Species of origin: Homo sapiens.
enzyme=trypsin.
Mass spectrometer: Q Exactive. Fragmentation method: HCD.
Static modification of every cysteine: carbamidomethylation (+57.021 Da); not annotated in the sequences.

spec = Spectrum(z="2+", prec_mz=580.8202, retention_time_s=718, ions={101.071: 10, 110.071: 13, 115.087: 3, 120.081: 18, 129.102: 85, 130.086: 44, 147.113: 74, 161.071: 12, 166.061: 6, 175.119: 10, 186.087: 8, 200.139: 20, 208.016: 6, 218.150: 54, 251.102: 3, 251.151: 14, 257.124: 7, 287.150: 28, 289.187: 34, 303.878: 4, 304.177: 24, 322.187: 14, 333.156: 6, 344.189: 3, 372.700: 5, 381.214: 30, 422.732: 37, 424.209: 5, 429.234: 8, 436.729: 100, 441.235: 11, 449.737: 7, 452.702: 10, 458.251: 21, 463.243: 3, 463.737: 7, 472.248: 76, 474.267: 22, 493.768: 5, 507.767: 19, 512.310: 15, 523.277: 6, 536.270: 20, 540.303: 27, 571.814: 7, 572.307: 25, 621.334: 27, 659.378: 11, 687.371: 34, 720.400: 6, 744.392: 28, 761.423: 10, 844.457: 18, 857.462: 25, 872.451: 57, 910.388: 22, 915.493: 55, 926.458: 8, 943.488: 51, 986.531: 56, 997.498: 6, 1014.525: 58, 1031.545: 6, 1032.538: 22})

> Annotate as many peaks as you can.
Q immonium 101.071, H immonium 110.071, F immonium 120.081, y1-H2O+ 129.102, y1-NH3+ 130.086, y1+ 147.113, internal-GQ 186.087, y2-H2O+ 200.139, y2+ 218.150, internal-GQA 257.124, b2-NH3+ 287.150, y3+ 289.187, b2+ 304.177, internal-FGQ 333.156, b5++ 344.189, b6++ 372.700, b3-NH3+ 424.209, y8++ 429.234, b7++ 436.729, b3+ 441.235, b8-H2O++ 463.243, b8-NH3++ 463.737, b8++ 472.248, y5+ 474.267, b9++ 507.767, a4+ 512.310, b4-NH3+ 523.277, b4+ 540.303, parent-H2O++ 571.814, parent-NH3++ 572.307, y6+ 621.334, a5+ 659.378, b5+ 687.371, y7+ 720.400, b6+ 744.392, a7+ 844.457, y8+ 857.462, b7+ 872.451, a8+ 915.493, b8-NH3+ 926.458, b8+ 943.488, a9+ 986.531, b9-NH3+ 997.498, b9+ 1014.525

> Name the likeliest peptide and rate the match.
FRHVFGQAAK
Conf.: 0.99

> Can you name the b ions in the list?
b2, b3, b4, b5, b6, b7, b8 and b9.

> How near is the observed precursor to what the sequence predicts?
+0.7 ppm, based on a calculated m/z of 580.8198.

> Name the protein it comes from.
Coronin-6 (CORO6, Q6QEF8), residues 11 to 20.